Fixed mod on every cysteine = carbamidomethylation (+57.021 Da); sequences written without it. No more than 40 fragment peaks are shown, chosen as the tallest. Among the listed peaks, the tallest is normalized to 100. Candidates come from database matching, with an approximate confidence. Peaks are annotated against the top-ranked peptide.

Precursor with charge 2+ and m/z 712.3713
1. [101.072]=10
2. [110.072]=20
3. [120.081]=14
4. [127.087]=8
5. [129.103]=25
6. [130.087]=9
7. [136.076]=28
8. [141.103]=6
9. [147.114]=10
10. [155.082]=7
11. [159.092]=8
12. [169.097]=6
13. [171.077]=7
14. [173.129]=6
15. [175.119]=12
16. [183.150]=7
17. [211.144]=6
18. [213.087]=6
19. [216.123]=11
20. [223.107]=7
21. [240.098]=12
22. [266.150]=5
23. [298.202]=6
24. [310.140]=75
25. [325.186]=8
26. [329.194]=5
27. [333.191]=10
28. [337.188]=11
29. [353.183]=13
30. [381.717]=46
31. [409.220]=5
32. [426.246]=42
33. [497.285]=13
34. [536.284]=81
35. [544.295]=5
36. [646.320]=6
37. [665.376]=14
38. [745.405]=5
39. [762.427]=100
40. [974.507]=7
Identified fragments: 101.072 imm Q | 127.087 internal-PG-28 | 141.103 internal-PA-28 | 155.082 internal-PG | 169.097 internal-PA | 175.119 y1 | 183.150 internal-LP-28 | 211.144 internal-LP | 213.087 internal-PD | 240.098 b2 | 266.150 internal-PPA | 310.140 internal-PPD | 325.186 a3 | 329.194 y3 | 333.191 y7(2+) | 337.188 internal-PPAA | 353.183 b3 | 381.717 y8(2+) | 409.220 y4-17 | 426.246 y4 | 497.285 y5 | 536.284 y11(2+) | 665.376 y7 | 745.405 y8-17 | 762.427 y8 | 974.507 y10
Match: (pyro)-QQLPPDPPAAPPGR
Match probability: 99%
Modifications: cyclisation to pyroglutamate on the N-terminus; Calculated monoisotopic mass: 1422.7256 Da; Mass error: +1.7 ppm; Intensity explained: 76%; Bonds covered: 9 of 13; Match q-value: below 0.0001; Protein: AT-rich interactive domain-containing protein 3A (ARID3A, Q99856); Observed mass: 1422.728 Da; Order taken from the database: Q1-Q2, P5-D6, P8-A9, P12-G13

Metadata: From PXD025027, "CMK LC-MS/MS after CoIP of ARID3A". The sample was taken from Homo sapiens. The sample: strain: CMK; health: myeloid leukemia of Down syndrome (cell line); extract: anti-ARID3A pull-down. The digest was prepared with trypsin. MS2 spectra: HCD, acquired on Q Exactive HF.